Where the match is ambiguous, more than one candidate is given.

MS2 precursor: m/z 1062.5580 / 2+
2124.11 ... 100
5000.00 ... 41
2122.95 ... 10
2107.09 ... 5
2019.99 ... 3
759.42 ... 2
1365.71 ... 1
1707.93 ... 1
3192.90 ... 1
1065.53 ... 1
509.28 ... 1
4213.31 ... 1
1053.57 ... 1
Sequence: STIDEQNHTILIHLTNFK (60%)
Fragment assignments: y4 509.28, y6 759.42, parent-18^2 1053.57, b12 1365.71, y14 1707.93, parent 2124.11

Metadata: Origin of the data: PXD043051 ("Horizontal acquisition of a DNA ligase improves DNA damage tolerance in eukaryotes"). Sample organism: Adineta vaga. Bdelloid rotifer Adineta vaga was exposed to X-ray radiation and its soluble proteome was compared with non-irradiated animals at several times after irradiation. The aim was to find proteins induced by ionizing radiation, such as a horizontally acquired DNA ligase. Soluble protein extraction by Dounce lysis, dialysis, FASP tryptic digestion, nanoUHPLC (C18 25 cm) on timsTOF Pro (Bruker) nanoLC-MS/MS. Sample details: material: whole animal soluble protein extract. The sample was digested using trypsin. Instrument for these spectra: timsTOF Pro.